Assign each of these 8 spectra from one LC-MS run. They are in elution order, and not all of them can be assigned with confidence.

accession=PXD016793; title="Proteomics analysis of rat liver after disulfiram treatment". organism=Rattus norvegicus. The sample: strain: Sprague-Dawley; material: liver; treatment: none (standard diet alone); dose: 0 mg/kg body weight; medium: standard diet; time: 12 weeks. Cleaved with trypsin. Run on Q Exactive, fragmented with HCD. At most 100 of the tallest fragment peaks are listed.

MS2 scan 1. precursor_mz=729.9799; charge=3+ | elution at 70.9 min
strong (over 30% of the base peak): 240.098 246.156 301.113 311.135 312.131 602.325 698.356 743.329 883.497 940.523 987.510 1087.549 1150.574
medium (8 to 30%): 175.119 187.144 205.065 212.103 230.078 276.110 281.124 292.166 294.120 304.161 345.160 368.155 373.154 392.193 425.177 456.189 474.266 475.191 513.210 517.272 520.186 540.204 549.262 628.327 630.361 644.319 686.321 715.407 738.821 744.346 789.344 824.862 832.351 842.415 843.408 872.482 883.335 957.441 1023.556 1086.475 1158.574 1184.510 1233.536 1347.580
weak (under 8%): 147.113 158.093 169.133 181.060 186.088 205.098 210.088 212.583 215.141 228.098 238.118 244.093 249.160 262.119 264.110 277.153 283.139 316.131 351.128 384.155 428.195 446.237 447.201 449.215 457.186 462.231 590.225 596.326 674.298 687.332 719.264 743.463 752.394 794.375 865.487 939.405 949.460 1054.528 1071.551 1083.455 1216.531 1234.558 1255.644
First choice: [Glu->pyro-Glu]-EQAGGDATENFEDVGHSTDAR - 75%
Peak labels:
246.156,y2
240.098,b2
311.135,b3
301.113,int(AGGD)
175.119,y1
1086.475,y10
549.262,y5
957.441,y9
842.415,y8
368.155,b4
686.321,y6
212.103,a2
540.204,b6
1347.580,y12
789.344,y14(2+)
230.078,int(GGD)
738.821,y13(2+)
824.862,y15(2+)
425.177,b5
674.298,y12(2+)
186.088,int(AGG)
351.128,b4-17
283.139,a3
244.093,int(GDA)
939.405,y18(2+)
462.231,y4
158.093,y1-17
1216.531,y11-17

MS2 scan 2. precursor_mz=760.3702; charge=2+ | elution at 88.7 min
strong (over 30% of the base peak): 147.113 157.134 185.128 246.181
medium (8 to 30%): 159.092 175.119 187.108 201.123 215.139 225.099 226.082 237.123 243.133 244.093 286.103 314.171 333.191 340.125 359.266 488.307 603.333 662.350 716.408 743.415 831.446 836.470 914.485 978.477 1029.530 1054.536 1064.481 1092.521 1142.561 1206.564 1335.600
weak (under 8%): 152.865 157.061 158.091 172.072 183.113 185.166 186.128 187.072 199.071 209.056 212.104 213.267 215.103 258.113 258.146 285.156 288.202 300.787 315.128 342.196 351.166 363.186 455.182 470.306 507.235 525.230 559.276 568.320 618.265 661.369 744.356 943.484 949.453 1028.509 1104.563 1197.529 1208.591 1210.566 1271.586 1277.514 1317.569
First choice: ALENNM[Oxidation]S[Formyl]LDEIVK - 90%
Calculated mass: 1518.7236 Da | Precursor error: +1.5 ppm | Protein match: Carbamoyl-phosphate synthase [ammonia], mitochondrial (Cps1, P07756)
Peak labels:
157.134,a2
185.128,b2
147.113,y1
246.181,y2
831.446,y7
1206.564,y10
603.333,y5
215.139,int(LE-28)
978.477,y8
226.082,int(EN-18)
243.133,int(LE)
1092.521,y9
1335.600,y11
359.266,y3
244.093,int(EN)
488.307,y4
914.485,y8-64
1142.561,y10-64
314.171,b3
525.230,b5-17

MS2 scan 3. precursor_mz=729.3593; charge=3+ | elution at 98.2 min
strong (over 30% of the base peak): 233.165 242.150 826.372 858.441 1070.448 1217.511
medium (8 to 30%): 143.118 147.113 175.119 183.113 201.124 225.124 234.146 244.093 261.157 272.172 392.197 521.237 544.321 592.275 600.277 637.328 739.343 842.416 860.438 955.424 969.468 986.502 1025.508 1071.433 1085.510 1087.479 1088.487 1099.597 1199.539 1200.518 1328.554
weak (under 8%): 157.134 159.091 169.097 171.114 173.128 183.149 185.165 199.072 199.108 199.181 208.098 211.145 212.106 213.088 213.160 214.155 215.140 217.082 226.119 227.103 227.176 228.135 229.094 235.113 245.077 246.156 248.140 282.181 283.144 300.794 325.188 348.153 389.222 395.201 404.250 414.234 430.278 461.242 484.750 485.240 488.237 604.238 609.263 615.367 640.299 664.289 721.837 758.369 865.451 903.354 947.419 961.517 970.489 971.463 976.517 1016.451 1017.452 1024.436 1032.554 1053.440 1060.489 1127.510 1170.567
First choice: ISDQC[Carbamidomethyl]PS[Formyl]SLAIQENANALAR - 45%; alternatively ISDQC[Carbamidomethyl]PSS[Formyl]LAIQENANALAR - 45%
These differ only in where the modification sits.
Protein match: Fructose-bisphosphate aldolase B (Aldob, P00884)
Peak labels (top candidate):
1070.448,b10-17
858.441,y8
986.502,y9
175.119,y1
969.468,y9-17
201.124,b2
544.321,y5
183.113,b2-18
1088.487,b10 iso1
1099.597,y10
1087.479,b10
615.367,y6
430.278,y4
903.354,b8
173.128,a2
1017.452,b9 iso1
246.156,y2
484.750,y9-18(2+)
1016.451,b9
604.238,b5
485.240,y9-17(2+)

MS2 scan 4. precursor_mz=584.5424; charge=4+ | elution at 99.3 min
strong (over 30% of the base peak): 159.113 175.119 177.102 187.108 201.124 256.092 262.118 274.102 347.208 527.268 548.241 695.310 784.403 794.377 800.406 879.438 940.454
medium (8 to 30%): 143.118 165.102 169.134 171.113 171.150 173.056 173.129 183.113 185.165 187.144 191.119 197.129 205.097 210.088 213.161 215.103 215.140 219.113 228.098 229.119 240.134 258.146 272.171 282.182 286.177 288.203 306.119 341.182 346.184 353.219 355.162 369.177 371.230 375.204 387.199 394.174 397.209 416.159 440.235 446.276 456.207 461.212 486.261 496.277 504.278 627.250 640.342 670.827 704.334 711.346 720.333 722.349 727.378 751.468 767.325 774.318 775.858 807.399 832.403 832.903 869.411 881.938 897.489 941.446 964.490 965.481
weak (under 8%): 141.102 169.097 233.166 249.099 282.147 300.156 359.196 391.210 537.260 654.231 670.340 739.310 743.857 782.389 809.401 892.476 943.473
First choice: N[Ammonia-loss]GTISVVLGGDHSM[Oxidation]AIGSISGHAR - 35%
Peak labels:
527.268,y5
784.403,y8
175.119,y1
256.092,b3
440.235,y4
775.858,y16-18(2+)
832.903,y17-17(2+)
341.182,a4
832.403,y17-18(2+)
369.177,b4
881.938,y18-18(2+)
228.098,a3
727.378,y7
456.207,b5
897.489,y9
537.260,b6-18

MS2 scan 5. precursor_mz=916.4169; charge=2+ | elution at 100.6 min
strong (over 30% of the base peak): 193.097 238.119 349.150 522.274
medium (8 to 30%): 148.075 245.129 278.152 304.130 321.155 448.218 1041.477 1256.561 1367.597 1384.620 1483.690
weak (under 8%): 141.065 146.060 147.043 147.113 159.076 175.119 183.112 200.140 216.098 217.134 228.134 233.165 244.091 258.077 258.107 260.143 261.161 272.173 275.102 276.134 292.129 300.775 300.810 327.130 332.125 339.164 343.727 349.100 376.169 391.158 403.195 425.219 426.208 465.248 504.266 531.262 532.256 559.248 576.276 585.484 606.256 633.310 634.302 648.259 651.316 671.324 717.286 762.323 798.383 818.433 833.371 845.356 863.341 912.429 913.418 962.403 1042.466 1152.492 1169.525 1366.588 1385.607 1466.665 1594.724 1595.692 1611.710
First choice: [Carbamidomethyl]-YQVQSQENFEPFMK - 70%
Peak labels:
193.097,a1
349.150,b2
522.274,y4
1483.690,y12
1256.561,y10
448.218,b3
1384.620,y11
1367.597,y11-17
278.152,y2
245.129,int(PF)
1041.477,y8
321.155,a2
633.310,y5-18
651.316,y5
912.429,y7
1169.525,y9
147.113,y1
228.134,int(QV)
576.276,b4
798.383,y6
425.219,y3
376.169,int(PFM)
217.134,int(PF-28)
1594.724,y13-17
200.140,int(QV-28)
1152.492,y9-17
1466.665,y12-17
504.266,y4-18
260.143,y2-18
391.158,int(ENF)
332.125,b2-17
559.248,b4-17
216.098,int(QS)
244.091,int(EN)
258.107,int(QE)

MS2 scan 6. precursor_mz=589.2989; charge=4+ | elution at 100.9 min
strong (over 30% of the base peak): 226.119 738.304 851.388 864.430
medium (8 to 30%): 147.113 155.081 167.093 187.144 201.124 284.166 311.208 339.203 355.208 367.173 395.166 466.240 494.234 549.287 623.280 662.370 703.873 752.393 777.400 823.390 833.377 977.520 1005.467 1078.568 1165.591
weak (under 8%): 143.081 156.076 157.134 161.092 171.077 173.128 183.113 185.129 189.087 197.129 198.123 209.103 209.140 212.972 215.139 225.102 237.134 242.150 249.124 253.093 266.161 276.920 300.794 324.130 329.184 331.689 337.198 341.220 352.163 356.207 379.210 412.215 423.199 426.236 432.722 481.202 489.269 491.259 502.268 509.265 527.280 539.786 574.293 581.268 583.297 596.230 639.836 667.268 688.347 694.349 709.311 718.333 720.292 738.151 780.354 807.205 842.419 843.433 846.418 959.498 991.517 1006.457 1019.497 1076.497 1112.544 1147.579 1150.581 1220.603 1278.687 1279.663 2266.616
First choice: AADHVEDLPGALSTLSDLH[Carbamidomethyl]AHK - 90%
Calculated mass: 2353.1662 Da | Precursor error: +0.1 ppm
Peak labels:
738.304,b7
851.388,b8
226.119,int(PGA)
864.430,y7
155.081,int(PG)
494.234,b5
395.166,b4
1165.591,y10
662.370,y5
977.520,y8
284.166,y2
549.287,y4
623.280,b6
1078.568,y9
339.203,int(LPGA)
466.240,a5
1005.467,b10
823.390,a8
147.113,y1
355.208,y3
367.173,a4
777.400,y6
703.873,y13(2+)
752.393,y14(2+)
833.377,b8-18
187.144,int(TL-28)
201.124,int(LS)
1076.497,b11
846.418,y7-18
266.161,y2-18
481.202,int(DHVE)
242.150,int(GAL)
209.103,int(AH)
583.297,y10(2+)
324.130,int(ADH)
185.129,int(AL)
157.134,int(AL-28)
959.498,y8-18
253.093,int(DH)
189.087,int(ST)
352.163,int(DHV)
161.092,int(ST-28)
426.236,int(PGALS)
1147.579,y10-18
329.184,int(GALS)
527.280,int(PGALST)
720.292,b7-18
173.128,int(LS-28)
143.081,b2
423.199,int(DLH[Carbamidomethyl])
574.293,y10-18(2+)
489.269,y8(2+)
379.210,int(LH[Carbamidomethyl]A)
639.836,y11(2+)
539.786,y9(2+)
432.722,y7(2+)
183.113,int(LS-18)
171.077,int(ST-18)
237.134,int(HV)
197.129,int(TL-18)
209.140,int(HV-28)
337.198,y3-18
1278.687,y11
331.689,y5(2+)
215.139,int(TL)

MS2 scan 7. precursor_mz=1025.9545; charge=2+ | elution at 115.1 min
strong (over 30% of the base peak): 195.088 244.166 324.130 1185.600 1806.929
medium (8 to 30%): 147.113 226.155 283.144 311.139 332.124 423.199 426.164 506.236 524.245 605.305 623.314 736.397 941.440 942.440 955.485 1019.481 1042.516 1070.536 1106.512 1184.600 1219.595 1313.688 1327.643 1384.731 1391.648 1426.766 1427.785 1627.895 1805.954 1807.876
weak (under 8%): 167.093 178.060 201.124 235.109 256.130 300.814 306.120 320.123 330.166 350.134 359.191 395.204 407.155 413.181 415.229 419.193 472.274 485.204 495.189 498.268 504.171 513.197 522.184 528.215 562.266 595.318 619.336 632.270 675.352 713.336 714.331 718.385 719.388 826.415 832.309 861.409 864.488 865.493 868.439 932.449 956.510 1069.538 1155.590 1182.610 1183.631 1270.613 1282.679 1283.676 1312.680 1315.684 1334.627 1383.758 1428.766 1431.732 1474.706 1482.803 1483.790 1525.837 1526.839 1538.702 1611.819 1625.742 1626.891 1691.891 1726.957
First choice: YFDSFGDLSSAS[Formyl]AIM[Oxidation]GNPK - 85%
Calculated mass: 2049.8990 Da | Precursor error: -2.2 ppm
Peak labels:
244.166,y2
283.144,a2
1106.512,y11
1391.648,y14
226.155,y2-18
1042.516,y11-64
311.139,b2
1327.643,y14-64
1019.481,y10
426.164,b3
955.485,y10-64
147.113,y1
332.124,int(FDS-18)
1219.595,y12
415.229,y4
562.266,y5
350.134,int(FDS)
861.409,y8
1334.627,y13
359.191,int(LSSA)
1538.702,y15
495.189,b4-18
932.449,y9
513.197,b4
1155.590,y12-64
1474.706,y15-64
832.309,b7
1625.742,y16
498.268,y5-64
320.123,int(FGD)
407.155,int(DSFG)
675.352,y6
485.204,a4

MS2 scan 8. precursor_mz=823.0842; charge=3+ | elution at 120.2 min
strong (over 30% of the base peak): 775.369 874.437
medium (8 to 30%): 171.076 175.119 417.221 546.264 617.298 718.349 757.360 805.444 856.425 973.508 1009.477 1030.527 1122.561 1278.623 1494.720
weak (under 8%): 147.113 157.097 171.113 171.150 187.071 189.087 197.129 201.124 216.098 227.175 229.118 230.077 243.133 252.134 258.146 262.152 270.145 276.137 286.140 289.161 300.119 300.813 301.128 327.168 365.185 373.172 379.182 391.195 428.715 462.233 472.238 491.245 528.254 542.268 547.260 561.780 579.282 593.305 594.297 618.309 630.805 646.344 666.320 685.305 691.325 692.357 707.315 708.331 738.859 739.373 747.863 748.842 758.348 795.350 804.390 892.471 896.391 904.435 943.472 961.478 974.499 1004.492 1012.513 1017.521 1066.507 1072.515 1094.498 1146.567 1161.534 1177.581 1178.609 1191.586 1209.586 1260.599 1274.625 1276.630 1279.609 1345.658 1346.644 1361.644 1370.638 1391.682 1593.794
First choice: STEPC[Carbamidomethyl]AHLLISS[Formyl]IGVVGTAEQNR - 80%
Peak labels:
775.369,y7
874.437,y8
1030.527,y10
718.349,y6
1494.720,b14
1009.477,b9
546.264,y4
617.298,y5
1122.561,b10
757.360,y7-18
175.119,y1
856.425,y8-18
171.076,b2-18
973.508,y9
417.221,y3
758.348,y7-17
300.119,b3-18
692.357,int(PC[Carbamidomethyl]AHLL)
896.391,b8
201.124,int(IS)
373.172,int(SS[Formyl]IG)
1012.513,y10-18
1593.794,b15
286.140,int(S[Formyl]IG)
189.087,b2
747.863,b14(2+)
961.478,b19(2+)
738.859,b14-18(2+)
379.182,y7-18(2+)
229.118,int(S[Formyl]I)
1345.658,y13
289.161,y2
428.715,y8-18(2+)
1209.586,b11
1191.586,b11-18
561.780,b10(2+)
171.113,int(IG)
258.146,int(VGT)
227.175,int(LL)
157.097,int(GV)
528.254,y4-18